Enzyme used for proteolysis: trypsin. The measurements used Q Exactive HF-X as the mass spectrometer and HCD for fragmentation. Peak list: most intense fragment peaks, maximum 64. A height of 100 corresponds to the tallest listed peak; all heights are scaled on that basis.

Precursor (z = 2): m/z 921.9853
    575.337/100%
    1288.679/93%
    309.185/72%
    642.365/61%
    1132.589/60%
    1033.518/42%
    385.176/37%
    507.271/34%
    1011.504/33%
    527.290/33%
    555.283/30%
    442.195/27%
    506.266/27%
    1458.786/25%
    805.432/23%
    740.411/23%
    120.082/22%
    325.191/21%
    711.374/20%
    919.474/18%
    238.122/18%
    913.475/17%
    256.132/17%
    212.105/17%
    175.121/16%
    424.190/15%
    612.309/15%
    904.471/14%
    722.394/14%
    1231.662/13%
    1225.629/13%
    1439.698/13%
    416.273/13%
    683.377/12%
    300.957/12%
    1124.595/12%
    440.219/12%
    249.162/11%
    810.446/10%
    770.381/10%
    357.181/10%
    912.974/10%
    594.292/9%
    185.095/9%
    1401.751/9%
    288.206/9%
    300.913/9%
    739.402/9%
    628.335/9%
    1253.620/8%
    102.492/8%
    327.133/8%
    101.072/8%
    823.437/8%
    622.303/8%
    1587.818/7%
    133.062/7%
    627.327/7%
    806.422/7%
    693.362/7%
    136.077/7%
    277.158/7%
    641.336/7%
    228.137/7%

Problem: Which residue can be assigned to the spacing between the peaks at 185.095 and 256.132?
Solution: The interval measures 71.037 and matches alanine (A), residue mass 71.037.

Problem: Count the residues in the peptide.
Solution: Peptide length = 18 residues.

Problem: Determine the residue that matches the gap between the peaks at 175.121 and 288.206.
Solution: Spacing 113.085 -> leucine or isoleucine (L/I), residue mass 113.084.

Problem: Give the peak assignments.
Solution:
175.121: y1
288.206: y2
642.365: y6
805.432: y7
919.474: y8
1033.518: y9
1132.589: y10
1231.662: y11
1288.679: y12
1458.786: y14
1587.818: y15
185.095: b2
256.132: b3
385.176: b4
442.195: b5
555.283: b6
612.309: b7
711.374: b8
810.446: b9
238.122: b3-H2O
424.190: b5-H2O
594.292: b7-H2O
693.362: b8-H2O
228.137: a3
357.181: a4
527.290: a6
683.377: a8
912.974: prec-H2O 2+
913.475: prec-NH3 2+
136.077: imm Y

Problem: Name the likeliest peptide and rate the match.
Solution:
1. PSAEGIGVVNNYPEGALR, probability 0.99

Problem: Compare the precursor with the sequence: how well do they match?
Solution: Calculated m/z: 921.9709; error: +15.7 ppm.

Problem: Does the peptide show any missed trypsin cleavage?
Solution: Zero.

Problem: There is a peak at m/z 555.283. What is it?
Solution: At m/z 555.283 the ion is b6, which denotes the first 6 residues (PSAEGI), charge 1+.

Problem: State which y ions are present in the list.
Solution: y1, y2, y6, y7, y8, y9, y10, y11, y12, y14 and y15.